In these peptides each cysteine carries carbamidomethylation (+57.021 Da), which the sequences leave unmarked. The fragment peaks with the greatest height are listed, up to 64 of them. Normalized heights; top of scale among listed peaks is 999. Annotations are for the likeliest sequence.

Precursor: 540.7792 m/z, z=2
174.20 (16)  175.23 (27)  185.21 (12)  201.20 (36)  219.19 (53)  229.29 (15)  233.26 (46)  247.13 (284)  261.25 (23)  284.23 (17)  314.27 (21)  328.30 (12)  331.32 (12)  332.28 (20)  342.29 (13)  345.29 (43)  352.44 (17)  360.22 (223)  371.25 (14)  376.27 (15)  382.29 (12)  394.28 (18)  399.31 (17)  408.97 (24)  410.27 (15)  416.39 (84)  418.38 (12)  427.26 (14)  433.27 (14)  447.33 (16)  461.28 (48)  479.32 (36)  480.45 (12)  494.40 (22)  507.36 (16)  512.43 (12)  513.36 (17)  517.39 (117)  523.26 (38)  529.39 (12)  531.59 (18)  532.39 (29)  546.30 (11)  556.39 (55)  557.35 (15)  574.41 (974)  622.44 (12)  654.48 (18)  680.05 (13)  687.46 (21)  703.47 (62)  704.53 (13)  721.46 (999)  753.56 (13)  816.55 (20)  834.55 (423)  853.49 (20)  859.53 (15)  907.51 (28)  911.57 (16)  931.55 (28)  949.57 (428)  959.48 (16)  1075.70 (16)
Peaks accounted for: 175.23 y1 +R; 345.29 y3 +GI; 416.39 y4 +A; 517.39 y5 +T; 574.41 y6 +G; 721.46 y7 +F; 834.55 y8 +L; 949.57 y9 +D; 247.13 b2 +MD; 360.22 b3 +L; 556.39 y6-H2O; 703.47 y7-H2O; 408.97 y8-H2O++; 931.55 y9-H2O; 219.19 a2; 479.32 a4
Proposed peptides: {"MDLFGTAGIR": 0.99}
PTMs: none
Chemical formula: C47H77N13O14S
Calculated mass: 1079.5434 Da
Intensity explained: 82%
Bonds covered: 8 of 9
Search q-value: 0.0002
Measured neutral mass: 1079.544 Da
Order not fixed by the main ion series: G8-I9

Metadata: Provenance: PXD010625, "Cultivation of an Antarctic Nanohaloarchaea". Cell pellet bead-beaten in RIPA buffer; proteins separated on 3-8% Tris-acetate gel, silver-stained, sliced by size range, reduced, alkylated, trypsin-digested in gel; nanoLC-MS/MS on Orbitrap Fusion Lumos. Sample conditions: run type: fraction series; organism: Candidatus Nanohaloarchaeum antarcticus with Halorubrum lacusprofundi (enrichment co-culture); material: cells (whole cell protein extract); extract: SDS-PAGE gel slice, in-gel trypsin digest; fraction: gel slice 52-95 kDa. The digesting enzyme was trypsin. Analysis was carried out on Orbitrap Fusion Lumos. The fragment scans are low resolution (about ±0.5 m/z).